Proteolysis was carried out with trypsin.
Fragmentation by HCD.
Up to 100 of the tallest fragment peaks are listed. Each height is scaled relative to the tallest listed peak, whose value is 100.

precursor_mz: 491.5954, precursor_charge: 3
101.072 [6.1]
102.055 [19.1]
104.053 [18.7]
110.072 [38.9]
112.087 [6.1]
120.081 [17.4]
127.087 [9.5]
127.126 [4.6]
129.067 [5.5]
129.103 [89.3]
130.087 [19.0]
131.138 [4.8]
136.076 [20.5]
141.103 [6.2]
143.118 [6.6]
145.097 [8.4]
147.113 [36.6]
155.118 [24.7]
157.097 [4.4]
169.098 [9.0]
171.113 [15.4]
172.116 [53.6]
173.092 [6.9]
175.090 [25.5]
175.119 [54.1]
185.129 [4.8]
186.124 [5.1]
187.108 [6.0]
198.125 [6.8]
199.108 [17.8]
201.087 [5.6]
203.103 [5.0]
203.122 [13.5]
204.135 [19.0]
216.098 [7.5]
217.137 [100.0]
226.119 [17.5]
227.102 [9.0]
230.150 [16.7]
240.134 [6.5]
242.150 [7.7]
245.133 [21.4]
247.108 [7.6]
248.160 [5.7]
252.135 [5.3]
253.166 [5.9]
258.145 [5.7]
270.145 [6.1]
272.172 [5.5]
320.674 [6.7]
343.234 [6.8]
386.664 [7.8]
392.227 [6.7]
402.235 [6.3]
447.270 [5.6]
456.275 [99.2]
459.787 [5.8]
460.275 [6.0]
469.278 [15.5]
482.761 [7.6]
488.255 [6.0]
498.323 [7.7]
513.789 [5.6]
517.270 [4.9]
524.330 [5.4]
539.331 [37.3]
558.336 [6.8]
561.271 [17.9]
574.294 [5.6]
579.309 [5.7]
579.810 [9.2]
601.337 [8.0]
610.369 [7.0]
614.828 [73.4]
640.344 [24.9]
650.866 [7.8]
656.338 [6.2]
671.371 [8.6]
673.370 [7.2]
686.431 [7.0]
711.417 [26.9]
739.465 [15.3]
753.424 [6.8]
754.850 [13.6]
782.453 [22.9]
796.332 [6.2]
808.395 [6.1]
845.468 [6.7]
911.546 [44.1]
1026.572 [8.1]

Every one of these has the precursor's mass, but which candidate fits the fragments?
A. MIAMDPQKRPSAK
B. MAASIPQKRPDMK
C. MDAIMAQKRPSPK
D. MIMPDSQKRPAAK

Option A. b and y ions matched to peaks: 12 for A, 2 for B, 4 for C and 5 for D.

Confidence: 99%
Assignments: imm Q 101.072, imm M 104.053, imm R-17 112.087, y1-18 129.103, y1-17 130.087, y1 147.113, a2 217.137, b2 245.133, y4 402.235, y8-18^2+ 447.270, y8^2+ 456.275, y9^2+ 513.789, y5 558.336, y10^2+ 579.309, y11^2+ 614.828, y12^2+ 671.371, y6 686.431, y8 911.546, y9 1026.572